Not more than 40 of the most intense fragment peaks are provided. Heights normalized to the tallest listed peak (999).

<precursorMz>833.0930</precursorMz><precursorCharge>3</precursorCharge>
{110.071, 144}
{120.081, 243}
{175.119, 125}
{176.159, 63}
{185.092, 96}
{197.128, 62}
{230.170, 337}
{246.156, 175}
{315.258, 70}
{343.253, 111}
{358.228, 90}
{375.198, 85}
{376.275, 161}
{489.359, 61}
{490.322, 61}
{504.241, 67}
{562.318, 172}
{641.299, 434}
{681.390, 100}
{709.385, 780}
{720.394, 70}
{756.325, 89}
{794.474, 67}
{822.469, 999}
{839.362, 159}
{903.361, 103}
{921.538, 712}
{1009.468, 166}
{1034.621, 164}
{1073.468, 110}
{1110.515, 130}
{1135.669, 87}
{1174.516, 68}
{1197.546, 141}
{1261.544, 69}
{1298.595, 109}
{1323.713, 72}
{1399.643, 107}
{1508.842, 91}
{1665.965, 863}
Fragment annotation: 175.12: y1; 246.16: y2; 375.20: y3; 504.24: y4; 641.30: y5; 756.33: y6; 903.36: y7; 1073.47: y9; 1174.52: y10; 1261.54: y11; 358.23: b1; 562.32: b3; 709.39: b4; 822.47: b5; 921.54: b6; 1034.62: b7; 1135.67: b8; 839.36: y7-64; 1009.47: y9-64; 1110.52: y10-64; 1197.55: y11-64; 1298.60: y12-64; 1399.64: y13-64; 681.39: a4; 794.47: a5; 110.07: immonium H; 120.08: immonium F; 230.17: intact tag
Putative peptide: [+229.1629]-QFGFLVLTTSTGIM[+15.9949]DHEEAR, very strong
Mods: a TMT 6/10/11-plex tag on the N-terminus and oxidation on M14
Theoretical neutral mass: 2496.2522 Da
Precursor error: +2.0 ppm
Share of listed intensity explained: 77%
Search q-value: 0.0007
Taxon: Nematostella vectensis
Order not fixed by the main ion series: F2-G3, G12-I13

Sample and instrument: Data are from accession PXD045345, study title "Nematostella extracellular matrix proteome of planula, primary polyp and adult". This sample is of Nematostella vectensis origin. The sample: material: decellularized mesoglea (extracellular matrix). Proteolysis was carried out with trypsin. Tandem mass spectra were obtained on Q Exactive.